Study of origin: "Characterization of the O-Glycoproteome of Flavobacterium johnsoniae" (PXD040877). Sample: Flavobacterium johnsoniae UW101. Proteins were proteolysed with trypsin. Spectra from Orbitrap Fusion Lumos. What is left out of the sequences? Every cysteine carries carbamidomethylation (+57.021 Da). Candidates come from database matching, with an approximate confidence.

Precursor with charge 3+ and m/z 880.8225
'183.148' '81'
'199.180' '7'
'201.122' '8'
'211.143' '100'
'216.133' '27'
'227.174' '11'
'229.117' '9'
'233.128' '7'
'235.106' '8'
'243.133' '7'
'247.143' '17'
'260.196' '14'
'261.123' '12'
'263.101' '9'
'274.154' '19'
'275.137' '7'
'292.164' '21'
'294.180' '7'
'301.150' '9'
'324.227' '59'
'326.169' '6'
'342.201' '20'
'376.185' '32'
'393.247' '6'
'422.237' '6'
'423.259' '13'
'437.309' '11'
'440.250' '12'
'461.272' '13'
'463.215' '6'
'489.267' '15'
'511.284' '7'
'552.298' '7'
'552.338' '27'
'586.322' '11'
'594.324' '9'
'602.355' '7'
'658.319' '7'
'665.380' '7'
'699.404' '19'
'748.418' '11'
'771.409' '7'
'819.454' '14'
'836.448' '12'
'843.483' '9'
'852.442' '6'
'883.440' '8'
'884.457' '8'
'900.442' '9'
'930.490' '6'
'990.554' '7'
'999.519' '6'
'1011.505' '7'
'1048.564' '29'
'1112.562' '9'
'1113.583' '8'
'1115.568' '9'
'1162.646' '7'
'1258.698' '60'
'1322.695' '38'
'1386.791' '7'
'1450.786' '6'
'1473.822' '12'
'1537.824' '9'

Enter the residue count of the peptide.
Residues: 22.

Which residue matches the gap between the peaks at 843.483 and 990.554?
Delta = 147.071; match: phenylalanine (F) (residue mass 147.068).

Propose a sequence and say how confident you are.
KYPIIIDFLSKPITQAM(+15.99)LEYLK - almost certain

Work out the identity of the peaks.
260.20 y2, 274.15 b2-H2O, 275.14 b2-NH3, 292.16 b2, 301.15 int. TQA, 324.23 int. PII, 342.20 int. IID, 376.19 int. IDF, 423.26 y3, 437.31 int. PIII, 440.25 int. PITQ, 463.22 int. DFLS, 489.27 int. IIDF, 511.28 int. PITQA, 552.30 y4, 552.34 int. PIIID, 658.32 int. PITQAM(+15.99), 665.38 y5, 699.40 b12-H2O²⁺, 748.42 y6-CH4SO, 819.45 y7-CH4SO, 843.48 b7, 883.44 y7, 990.55 b8, 1011.51 y8, 1048.56 y9-CH4SO, 1112.56 y9, 1258.70 y11-CH4SO, 1322.70 y11, 1386.79 y12-CH4SO, 1450.79 y12, 1473.82 y13-CH4SO, 1537.82 y13

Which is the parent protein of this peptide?
Response regulator receiver protein (Fjoh_4937, A5FA34), residues 110 to 131.